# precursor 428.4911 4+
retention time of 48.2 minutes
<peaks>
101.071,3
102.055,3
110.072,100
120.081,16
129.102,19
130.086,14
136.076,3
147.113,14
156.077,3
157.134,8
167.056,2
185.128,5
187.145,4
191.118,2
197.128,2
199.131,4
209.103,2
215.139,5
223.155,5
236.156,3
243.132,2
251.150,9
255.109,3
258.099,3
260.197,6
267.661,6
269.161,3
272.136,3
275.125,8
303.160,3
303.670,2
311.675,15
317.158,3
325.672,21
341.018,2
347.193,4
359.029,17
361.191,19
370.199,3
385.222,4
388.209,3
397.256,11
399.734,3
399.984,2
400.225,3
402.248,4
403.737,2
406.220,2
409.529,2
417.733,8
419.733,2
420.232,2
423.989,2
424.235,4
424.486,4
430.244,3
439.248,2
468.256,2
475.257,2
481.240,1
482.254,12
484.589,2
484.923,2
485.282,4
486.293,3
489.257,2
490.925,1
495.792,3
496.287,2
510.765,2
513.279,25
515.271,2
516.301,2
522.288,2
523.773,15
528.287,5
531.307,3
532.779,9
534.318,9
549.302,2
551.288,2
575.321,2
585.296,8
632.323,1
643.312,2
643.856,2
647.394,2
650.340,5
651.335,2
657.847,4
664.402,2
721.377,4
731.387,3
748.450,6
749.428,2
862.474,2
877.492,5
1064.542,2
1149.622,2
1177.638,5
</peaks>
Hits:
* DRIQHALETIHHLK	99%
PTMs: none
Calculated monoisotopic mass: 1709.9325 Da
Explained intensity: 75%
Bonds covered: 13 of 13
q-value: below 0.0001
From protein: DmX-like protein 2 (Dmxl2, Q8BPN8)
Position in protein: 303-316
Species: Mus musculus
Order not shown by the fragments: none
Annotation:
immonium Q	101.071
immonium E	102.055
immonium H	110.072
y1-H2O	129.102
y1-NH3	130.086
y1	147.113
int(AL-CO)	157.134
int(AL)	185.128
int(TI-CO)	187.145
int(TI-H2O)	197.128
y3²⁺	199.131
int(HA)	209.103
int(TI)	215.139
int(IH-CO)	223.155
int(LE)	243.132
int(IH)	251.150
b2-NH3	255.109
y2	260.197
y4²⁺	267.661
b2	272.136
int(HH)	275.125
b5-NH3²⁺	317.158
b5²⁺	325.672
b6²⁺	361.191
b3	385.222
int(IHH)	388.209
y3	397.256
y13⁴⁺	399.734
y13⁴⁺ iso1	399.984
y10³⁺	400.225
b7²⁺	417.733
parent-H2O⁴⁺	423.989
parent-NH3⁴⁺	424.235
parent-NH3⁴⁺ iso1	424.486
y7-H2O²⁺	430.244
y7²⁺	439.248
int(ETIH)	481.240
b8²⁺	482.254
b12³⁺	484.589
b12³⁺ iso1	484.923
a4	485.282
int(TIHH)	489.257
y8²⁺	495.792
b4	513.279
y4-H2O	516.301
b13³⁺	522.288
b9-H2O²⁺	523.773
y9²⁺	531.307
b9²⁺	532.779
y4	534.318
b5-H2O	632.323
y5	647.394
b5	650.340
b11²⁺	657.847
b6	721.377
y6	748.450
y7	877.492
b9	1064.542
b10	1177.638

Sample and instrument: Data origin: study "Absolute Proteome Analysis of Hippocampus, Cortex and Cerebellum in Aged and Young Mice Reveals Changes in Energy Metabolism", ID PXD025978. The sample derives from Mus musculus. Conditions of this sample: strain: C57BL/10J; extract: SDS lysate, MED FASP LysC and trypsin digest. Protein digestion was performed with trypsin. Spectra were recorded on Q Exactive HF using HCD fragmentation.